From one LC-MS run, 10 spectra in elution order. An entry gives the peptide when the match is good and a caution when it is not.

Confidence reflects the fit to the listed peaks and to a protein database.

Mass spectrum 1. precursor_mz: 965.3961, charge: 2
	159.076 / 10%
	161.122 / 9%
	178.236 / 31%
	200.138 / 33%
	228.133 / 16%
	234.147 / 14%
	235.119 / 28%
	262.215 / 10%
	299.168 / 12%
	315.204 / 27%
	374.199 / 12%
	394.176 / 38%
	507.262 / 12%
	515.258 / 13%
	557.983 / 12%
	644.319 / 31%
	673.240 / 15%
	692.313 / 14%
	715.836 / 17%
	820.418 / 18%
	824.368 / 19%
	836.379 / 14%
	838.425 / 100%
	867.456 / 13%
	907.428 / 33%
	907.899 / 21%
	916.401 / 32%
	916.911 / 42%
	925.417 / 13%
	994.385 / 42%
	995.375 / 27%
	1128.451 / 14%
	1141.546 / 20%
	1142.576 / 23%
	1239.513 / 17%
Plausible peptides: {"GTEDGSGSPHS[Phospho]PPHLC[Carbamidomethyl]SK": "fair, 75%", "GTEDGSGS[Phospho]PHSPPHLC[Carbamidomethyl]SK": "speculative, 10%"}
Protein's organism: Mus musculus
Precursor neutral mass: 1928.778 Da
Peak labels, assuming the first: 838.425 is y7, 916.911 is p-H3PO4++ isotope, 994.385 is b11-H3PO4, 394.176 is y3, 907.428 is y8-H3PO4, 916.401 is p-H3PO4++, 644.319 is y5, 235.119 is PH internal, 1141.546 is y10-H3PO4, 820.418 is y7-H2O, 1239.513 is y10, 673.240 is b8-H2O, 234.147 is y2, 507.262 is y4, 159.076 is b2

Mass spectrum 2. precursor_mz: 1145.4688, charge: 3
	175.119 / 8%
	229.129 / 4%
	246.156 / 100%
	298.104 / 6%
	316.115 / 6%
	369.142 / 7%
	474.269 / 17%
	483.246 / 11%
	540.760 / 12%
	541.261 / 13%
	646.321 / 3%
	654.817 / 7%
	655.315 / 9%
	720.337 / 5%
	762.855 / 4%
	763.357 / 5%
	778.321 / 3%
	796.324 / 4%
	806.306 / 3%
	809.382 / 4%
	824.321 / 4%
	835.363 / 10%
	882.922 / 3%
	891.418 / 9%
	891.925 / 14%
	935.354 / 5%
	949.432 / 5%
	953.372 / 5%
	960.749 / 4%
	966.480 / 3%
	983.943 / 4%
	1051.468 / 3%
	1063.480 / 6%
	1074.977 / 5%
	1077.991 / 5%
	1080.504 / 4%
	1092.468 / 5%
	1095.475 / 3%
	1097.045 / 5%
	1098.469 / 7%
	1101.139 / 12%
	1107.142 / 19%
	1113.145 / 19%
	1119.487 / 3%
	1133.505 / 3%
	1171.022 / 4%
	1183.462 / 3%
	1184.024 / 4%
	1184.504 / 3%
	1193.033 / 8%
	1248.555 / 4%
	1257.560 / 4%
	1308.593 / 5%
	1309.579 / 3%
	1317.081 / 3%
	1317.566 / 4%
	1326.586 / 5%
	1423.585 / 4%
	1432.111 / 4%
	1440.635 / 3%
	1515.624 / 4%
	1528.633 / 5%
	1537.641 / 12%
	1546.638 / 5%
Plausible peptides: {"EGEAAGGDHETES[Phospho]TSDKETDIDDRYGDLDAR": "speculative, 30%", "EGEAAGGDHETESTS[Phospho]DKETDIDDRYGDLDAR": "speculative, 30%", "EGEAAGGDHETEST[Phospho]SDKETDIDDRYGDLDAR": "speculative, 20%", "EGEAAGGDHET[Phospho]ESTSDKETDIDDRYGDLDAR": "speculative, 5%"}
Protein's organism: Mus musculus
Precursor neutral mass: 3433.385 Da
Peak labels, assuming the first: 246.156 is y2, 474.269 is y4, 891.925 is y15++ isotope, 541.261 is y9++ isotope, 540.760 is y9++, 483.246 is y8++, 655.315 is y11++ isotope, 891.418 is y15++, 175.119 is y1, 654.817 is y11++, 369.142 is b4-H2O, 316.115 is b3, 298.104 is b3-H2O, 1063.480 is y9-NH3, 763.357 is y13++ isotope, 953.372 is b10, 935.354 is b10-H2O, 824.321 is b9, 1080.504 is y9, 1515.624 is y27-H2O++, 1423.585 is y24-NH3++, 809.382 is y7, 983.943 is y17-NH3++, 796.324 is a9, 229.129 is y2-NH3, 762.855 is y13++, 882.922 is y15-NH3++, 646.321 is y6, 1183.462 is b12, 806.306 is b9-H2O

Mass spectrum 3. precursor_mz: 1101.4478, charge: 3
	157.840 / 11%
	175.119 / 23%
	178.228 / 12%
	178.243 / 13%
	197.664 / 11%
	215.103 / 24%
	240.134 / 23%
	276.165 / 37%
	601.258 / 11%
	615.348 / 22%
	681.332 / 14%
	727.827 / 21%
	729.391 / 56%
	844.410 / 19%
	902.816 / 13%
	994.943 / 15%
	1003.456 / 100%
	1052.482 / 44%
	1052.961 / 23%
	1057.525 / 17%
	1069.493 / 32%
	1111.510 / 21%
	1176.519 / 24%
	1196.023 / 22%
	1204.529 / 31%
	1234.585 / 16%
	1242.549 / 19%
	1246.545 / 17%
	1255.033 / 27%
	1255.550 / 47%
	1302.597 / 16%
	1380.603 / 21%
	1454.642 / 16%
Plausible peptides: {"VDNSS[Phospho]LTGESEPQTRS[Phospho]PDC[Carbamidomethyl]THDNPLETR": "speculative, 35%", "VDNS[Phospho]SLTGESEPQTRS[Phospho]PDC[Carbamidomethyl]THDNPLETR": "speculative, 30%", "VDNSSLT[Phospho]GESEPQTRS[Phospho]PDC[Carbamidomethyl]THDNPLETR": "speculative, 15%"}
Precursor neutral mass: 3301.322 Da
Peak labels, assuming the first: 1003.456 is y17-H3PO4++, 729.391 is y6, 276.165 is y2, 1204.529 is y21-H3PO4++, 1255.033 is y22-H3PO4++, 215.103 is b2, 175.119 is y1, 615.348 is y5, 727.827 is y12++, 1111.510 is y19-H3PO4++, 1242.549 is y10, 844.410 is y7, 1454.642 is y12

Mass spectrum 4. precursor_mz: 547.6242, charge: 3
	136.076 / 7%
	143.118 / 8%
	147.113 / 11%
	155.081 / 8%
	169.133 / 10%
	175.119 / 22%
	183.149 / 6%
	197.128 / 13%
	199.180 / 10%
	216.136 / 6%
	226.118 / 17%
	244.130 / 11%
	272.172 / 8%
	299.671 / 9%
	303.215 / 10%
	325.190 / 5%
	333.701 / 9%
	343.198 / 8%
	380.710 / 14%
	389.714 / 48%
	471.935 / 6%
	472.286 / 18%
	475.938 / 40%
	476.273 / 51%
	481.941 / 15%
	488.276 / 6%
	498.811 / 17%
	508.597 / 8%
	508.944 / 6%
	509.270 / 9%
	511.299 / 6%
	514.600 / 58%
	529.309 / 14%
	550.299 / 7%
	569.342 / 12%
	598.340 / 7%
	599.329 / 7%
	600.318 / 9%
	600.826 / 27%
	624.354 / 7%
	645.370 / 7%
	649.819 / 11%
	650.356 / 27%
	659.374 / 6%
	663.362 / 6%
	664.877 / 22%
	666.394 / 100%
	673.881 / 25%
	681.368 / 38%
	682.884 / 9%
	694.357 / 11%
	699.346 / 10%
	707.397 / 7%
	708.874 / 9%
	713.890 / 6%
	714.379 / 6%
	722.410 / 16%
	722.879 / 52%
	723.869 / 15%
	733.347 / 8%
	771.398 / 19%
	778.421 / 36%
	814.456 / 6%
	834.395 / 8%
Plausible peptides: {"VPGSLRPST[Phospho]PPPLSR": "fair, 65%", "VPGSLRPS[Phospho]TPPPLSR": "speculative, 25%", "VPGS[Phospho]LRPSTPPPLSR": "speculative, 10%"}
Precursor neutral mass: 1639.851 Da
Peak labels, assuming the first: 666.394 is y6, 514.600 is y14+++, 722.879 is y13++, 673.881 is y13-H3PO4++, 175.119 is y1, 771.398 is y14++, 472.286 is y4, 722.410 is y14-H3PO4++, 197.128 is b2, 569.342 is y5, 694.357 is y12++, 169.133 is a2, 333.701 is y6++, 645.370 is y12-H3PO4++, 511.299 is PGSLR internal, 325.190 is y6-NH3++

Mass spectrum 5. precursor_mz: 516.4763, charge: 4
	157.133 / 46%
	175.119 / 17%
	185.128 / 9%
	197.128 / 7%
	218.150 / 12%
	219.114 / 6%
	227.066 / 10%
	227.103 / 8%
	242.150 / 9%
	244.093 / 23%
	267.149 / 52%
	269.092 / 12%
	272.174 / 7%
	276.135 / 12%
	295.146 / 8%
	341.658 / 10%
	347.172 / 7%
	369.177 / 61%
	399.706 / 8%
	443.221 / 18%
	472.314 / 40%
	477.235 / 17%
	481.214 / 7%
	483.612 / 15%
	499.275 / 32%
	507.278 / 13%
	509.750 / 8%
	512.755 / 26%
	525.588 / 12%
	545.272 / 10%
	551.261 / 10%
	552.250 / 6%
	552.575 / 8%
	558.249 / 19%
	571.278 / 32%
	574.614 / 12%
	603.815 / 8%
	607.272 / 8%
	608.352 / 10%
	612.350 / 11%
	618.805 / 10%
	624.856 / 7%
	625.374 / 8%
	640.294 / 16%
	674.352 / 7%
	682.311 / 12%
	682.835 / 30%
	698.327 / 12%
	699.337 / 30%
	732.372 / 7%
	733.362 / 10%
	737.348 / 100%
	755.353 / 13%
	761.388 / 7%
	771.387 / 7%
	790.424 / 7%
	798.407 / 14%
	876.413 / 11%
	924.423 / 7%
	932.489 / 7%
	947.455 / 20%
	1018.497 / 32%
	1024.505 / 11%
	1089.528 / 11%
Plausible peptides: {"DQFGSSHS[Phospho]LPEVQQHMR": "tentative, 50%", "DQFGSS[Phospho]HSLPEVQQHMR": "speculative, 25%", "DQFGS[Phospho]SHSLPEVQQHMR": "speculative, 20%"}
Protein's organism: Mus musculus
Precursor neutral mass: 2061.876 Da
Peak labels, assuming the first: 571.278 is y4, 699.337 is y5, 512.755 is y8++, 244.093 is b2, 558.249 is y14+++, 443.221 is y3, 175.119 is y1, 798.407 is y6, 682.311 is y5-NH3, 1024.505 is y8, 227.066 is b2-NH3, 341.658 is y5-NH3++, 399.706 is y6++, 607.272 is y15+++, 481.214 is y11+++

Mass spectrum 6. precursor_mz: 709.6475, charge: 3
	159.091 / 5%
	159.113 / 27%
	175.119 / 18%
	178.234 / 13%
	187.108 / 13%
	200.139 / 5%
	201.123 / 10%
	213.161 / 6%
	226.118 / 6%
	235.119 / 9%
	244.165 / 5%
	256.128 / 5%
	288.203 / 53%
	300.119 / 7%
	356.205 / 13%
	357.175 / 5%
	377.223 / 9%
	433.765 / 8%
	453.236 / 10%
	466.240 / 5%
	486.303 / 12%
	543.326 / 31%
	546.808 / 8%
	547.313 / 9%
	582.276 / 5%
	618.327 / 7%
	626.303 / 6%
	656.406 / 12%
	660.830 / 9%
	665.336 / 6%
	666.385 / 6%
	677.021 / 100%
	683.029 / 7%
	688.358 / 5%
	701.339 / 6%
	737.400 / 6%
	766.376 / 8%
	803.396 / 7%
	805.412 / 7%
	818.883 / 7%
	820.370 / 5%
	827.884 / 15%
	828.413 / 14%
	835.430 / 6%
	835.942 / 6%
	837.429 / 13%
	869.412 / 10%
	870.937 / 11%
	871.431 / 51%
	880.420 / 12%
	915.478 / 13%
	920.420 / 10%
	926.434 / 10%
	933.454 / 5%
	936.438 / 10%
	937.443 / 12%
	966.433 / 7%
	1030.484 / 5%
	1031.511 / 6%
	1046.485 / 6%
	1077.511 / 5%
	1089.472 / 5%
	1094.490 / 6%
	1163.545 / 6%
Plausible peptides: {"SVSTPSDAGS[Phospho]QDSGDLGPLTR": "tentative, 50%", "SVSTPS[Phospho]DAGSQDSGDLGPLTR": "speculative, 20%", "SVSTPSDAGSQDS[Phospho]GDLGPLTR": "speculative, 5%", "SVST[Phospho]PSDAGSQDSGDLGPLTR": "speculative, 5%"}
Protein's organism: Mus musculus
Precursor neutral mass: 2125.921 Da
Peak labels, assuming the first: 543.326 is y5, 159.113 is a2, 175.119 is y1, 827.884 is y17-H3PO4++, 187.108 is b2, 915.478 is y9, 486.303 is y4, 656.406 is y6, 300.119 is PSD internal, 256.128 is b3-H2O, 357.175 is b4-H2O

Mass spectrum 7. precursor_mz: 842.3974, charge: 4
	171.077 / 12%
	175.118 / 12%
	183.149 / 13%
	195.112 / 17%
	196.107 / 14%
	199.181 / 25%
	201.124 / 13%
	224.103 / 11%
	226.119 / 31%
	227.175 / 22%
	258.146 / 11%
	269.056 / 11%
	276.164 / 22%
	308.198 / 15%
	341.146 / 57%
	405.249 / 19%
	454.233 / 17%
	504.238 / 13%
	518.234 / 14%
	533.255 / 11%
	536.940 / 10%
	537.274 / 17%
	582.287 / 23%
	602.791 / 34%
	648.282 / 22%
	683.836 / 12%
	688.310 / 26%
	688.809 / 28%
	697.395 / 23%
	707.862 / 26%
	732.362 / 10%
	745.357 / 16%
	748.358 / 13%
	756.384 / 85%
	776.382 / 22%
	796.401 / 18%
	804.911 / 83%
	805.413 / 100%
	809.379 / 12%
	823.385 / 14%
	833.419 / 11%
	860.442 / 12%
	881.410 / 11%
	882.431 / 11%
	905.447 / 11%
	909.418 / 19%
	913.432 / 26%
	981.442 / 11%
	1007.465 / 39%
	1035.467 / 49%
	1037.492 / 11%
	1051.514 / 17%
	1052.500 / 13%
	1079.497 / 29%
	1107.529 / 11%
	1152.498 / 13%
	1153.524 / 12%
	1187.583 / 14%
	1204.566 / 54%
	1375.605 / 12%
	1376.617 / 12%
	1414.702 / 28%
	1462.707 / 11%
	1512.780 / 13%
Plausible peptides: {"TS[Phospho]PGEERGPWPQDLQPPPLPGHHKDEQEK": "fair, 80%", "T[Phospho]SPGEERGPWPQDLQPPPLPGHHKDEQEK": "speculative, 10%"}
Protein's organism: Mus musculus
Precursor neutral mass: 3365.560 Da
Peak labels, assuming the first: 805.413 is y14++ isotope, 756.384 is y13++, 804.911 is y14++, 341.146 is PQD internal, 1204.566 is y10, 602.791 is y10++, 1079.497 is b10-H3PO4, 1414.702 is y12, 913.432 is y7, 707.862 is y12++, 582.287 is PQDLQ internal, 648.282 is y5, 776.382 is y6, 405.249 is PPPL internal, 796.401 is y14-NH3++, 454.233 is PQDL internal, 537.274 is y14+++ isotope, 308.198 is PPL internal, 171.077 is b2-H3PO4, 860.442 is y15-NH3++, 1107.529 is y9, 533.255 is y4, 269.056 is b2, 258.146 is y2-H2O, 536.940 is y14+++

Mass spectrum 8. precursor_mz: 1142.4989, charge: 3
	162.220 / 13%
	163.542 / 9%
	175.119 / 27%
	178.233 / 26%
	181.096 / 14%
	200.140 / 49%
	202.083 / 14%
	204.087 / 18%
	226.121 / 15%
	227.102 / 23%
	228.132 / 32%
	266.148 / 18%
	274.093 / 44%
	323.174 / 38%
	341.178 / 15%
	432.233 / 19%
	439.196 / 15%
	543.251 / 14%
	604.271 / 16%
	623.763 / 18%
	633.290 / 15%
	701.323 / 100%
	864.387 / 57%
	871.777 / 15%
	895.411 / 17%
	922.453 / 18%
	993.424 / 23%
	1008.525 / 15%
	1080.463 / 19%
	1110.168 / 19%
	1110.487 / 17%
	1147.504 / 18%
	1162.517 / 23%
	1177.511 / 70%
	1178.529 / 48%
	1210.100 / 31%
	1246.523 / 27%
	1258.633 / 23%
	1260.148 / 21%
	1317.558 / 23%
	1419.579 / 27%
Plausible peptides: {"NLNNSNLFSPVNHDSEDLAS[Phospho]PSEYPENGER": "good, 90%"}
PTMs: phosphorylation on S20
Intensity explained: 53%
Protein's organism: Mus musculus
Precursor neutral mass: 3424.475 Da
Stretches of unproven order: N1-L2, N3-S5, N6-S20, E26-N27, G28-E29
Peak labels: 701.323 is y6, 1177.511 is y10, 864.387 is y7, 200.140 is a2, 228.132 is b2, 1246.523 is y11-H3PO4, 175.119 is y1, 993.424 is y8, 1317.558 is y12-H3PO4, 227.102 is PE internal, 1162.517 is y21-H3PO4++, 1080.463 is y9, 623.763 is y11-H3PO4++, 604.271 is y5, 439.196 is b4-NH3, 543.251 is b5, 202.083 is NS internal, 181.096 is y3++

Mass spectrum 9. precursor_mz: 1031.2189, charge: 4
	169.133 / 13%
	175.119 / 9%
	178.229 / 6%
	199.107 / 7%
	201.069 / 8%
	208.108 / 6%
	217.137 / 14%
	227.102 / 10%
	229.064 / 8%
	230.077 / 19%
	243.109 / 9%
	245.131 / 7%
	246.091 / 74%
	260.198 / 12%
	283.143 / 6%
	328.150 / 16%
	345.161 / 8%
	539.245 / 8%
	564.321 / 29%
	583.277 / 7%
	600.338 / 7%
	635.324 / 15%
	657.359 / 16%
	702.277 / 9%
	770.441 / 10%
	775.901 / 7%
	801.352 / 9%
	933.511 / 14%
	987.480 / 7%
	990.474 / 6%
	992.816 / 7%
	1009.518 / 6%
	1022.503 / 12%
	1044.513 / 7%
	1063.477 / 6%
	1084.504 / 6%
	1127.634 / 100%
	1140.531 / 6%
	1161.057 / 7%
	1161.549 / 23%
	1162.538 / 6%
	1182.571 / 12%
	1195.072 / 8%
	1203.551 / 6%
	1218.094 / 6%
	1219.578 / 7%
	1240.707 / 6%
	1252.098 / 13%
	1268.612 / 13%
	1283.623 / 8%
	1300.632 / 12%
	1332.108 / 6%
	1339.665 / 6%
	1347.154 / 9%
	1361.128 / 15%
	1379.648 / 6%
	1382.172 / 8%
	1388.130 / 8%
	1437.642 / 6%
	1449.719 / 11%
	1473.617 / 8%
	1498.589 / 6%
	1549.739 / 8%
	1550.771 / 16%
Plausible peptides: {"IMNQASEFYLASS[Phospho]PPSGSFMDDSAMHIPPGLKPHPER": "tentative, 50%", "IMNQAS[Phospho]EFYLASSPPSGSFMDDSAMHIPPGLKPHPER": "speculative, 15%", "IMNQASEFY[Phospho]LASSPPSGSFMDDSAMHIPPGLKPHPER": "speculative, 10%", "IMNQASEFYLAS[Phospho]SPPSGSFMDDSAMHIPPGLKPHPER": "speculative, 10%"}
Protein's organism: Mus musculus
Precursor neutral mass: 4120.846 Da
Peak labels, assuming the first: 1127.634 is y10, 564.321 is y10++, 635.324 is y5, 933.511 is y8, 217.137 is a2, 1252.098 is y23++, 1268.612 is b11, 1300.632 is y24++, 175.119 is y1, 1195.072 is y22-NH3++, 245.131 is b2, 1203.551 is y22++, 1240.707 is y11

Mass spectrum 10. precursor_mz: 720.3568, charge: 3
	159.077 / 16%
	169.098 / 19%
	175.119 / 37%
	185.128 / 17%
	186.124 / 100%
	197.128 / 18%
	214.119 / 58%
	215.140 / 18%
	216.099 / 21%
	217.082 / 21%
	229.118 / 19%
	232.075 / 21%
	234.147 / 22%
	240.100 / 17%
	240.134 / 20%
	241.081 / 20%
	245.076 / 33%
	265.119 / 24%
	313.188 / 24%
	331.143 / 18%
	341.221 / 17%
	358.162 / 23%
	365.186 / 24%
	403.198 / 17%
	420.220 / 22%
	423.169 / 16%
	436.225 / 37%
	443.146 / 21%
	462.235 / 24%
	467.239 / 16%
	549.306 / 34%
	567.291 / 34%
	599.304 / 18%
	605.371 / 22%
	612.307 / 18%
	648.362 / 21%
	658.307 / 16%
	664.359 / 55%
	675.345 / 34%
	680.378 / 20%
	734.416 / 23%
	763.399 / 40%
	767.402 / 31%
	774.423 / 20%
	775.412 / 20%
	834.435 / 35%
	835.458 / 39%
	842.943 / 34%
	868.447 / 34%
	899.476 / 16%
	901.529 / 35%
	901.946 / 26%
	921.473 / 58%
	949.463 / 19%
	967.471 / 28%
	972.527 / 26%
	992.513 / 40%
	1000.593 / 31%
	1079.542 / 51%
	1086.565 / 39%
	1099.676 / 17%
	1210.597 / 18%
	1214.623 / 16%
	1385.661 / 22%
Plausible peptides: {"SRTPTS[Phospho]PLEELTSLFTSGR": "speculative, 30%", "SRT[Phospho]PTSPLEELTSLFTSGR": "speculative, 30%", "S[Phospho]RTPTSPLEELTSLFTSGR": "speculative, 20%", "SRTPT[Phospho]SPLEELTSLFTSGR": "speculative, 10%"}
Protein's organism: Mus musculus
Precursor neutral mass: 2158.049 Da
Peak labels, assuming the first: 175.119 is y1, 868.447 is y8, 567.291 is y5, 767.402 is y7, 420.220 is y4, 680.378 is y6, 949.463 is y17-H2O++, 612.307 is b6-H3PO4, 403.198 is y4-NH3
Likely co-fragmented peptide: NVVSQFVSSMSASADVLAMSK (3+, m/z 720.02): 214.119 is b2, 234.147 is y2, 313.188 is b3, 365.186 is y3, 436.225 is y4, 549.306 is y5, 675.345 is b6, 763.399 is y7, 834.435 is y8, 921.473 is y9, 992.513 is y10, 1079.542 is y11

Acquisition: The analysed material came from Mus musculus. Recorded for this sample: strain: C57; material: sensorimotor cortex homogenate; treatment: monomeric alpha-synuclein (control); time: 3 months post-injection; extract: phosphopeptide enrichment (PolyMAC). Proteolytic enzyme: trypsin. Acquisition details: instrument Orbitrap Fusion Lumos, fragmentation HCD.